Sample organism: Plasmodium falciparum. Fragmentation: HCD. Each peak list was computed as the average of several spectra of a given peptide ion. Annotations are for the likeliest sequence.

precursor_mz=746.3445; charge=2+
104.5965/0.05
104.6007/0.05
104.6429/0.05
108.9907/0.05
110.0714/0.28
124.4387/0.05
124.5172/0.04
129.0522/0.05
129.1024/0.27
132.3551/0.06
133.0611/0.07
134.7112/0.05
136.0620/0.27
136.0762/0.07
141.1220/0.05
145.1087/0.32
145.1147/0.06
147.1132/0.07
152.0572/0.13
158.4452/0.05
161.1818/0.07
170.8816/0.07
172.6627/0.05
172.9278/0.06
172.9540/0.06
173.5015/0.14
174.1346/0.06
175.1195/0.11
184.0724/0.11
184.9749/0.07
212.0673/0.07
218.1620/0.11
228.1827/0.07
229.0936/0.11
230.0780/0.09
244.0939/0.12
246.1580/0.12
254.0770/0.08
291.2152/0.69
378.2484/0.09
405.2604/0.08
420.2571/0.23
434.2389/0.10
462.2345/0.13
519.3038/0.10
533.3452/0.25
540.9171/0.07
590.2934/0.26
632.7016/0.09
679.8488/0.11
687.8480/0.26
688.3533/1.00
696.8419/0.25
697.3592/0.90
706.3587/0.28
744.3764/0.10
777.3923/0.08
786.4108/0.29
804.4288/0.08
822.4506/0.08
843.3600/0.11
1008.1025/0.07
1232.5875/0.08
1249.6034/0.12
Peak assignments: 291.2152: y1, 420.2571: y2, 533.3452: y3, 246.1580: b1, 462.2345: b3, 590.2934: b4, 804.4288: y6-H3PO4, 218.1620: a1, 434.2389: a3, 697.3592: parent-H3PO4^2, 145.1087: whole tag
Leading candidate: (itraq4)-TSEQSS(ph)DIEK(itraq4)
Confidence in the match: 55%
Alternative assignments: (itraq4)-TSEQS(ph)SDIEK(itraq4) [45%]
The doubt is over which residue is modified.
Taxon: Plasmodium falciparum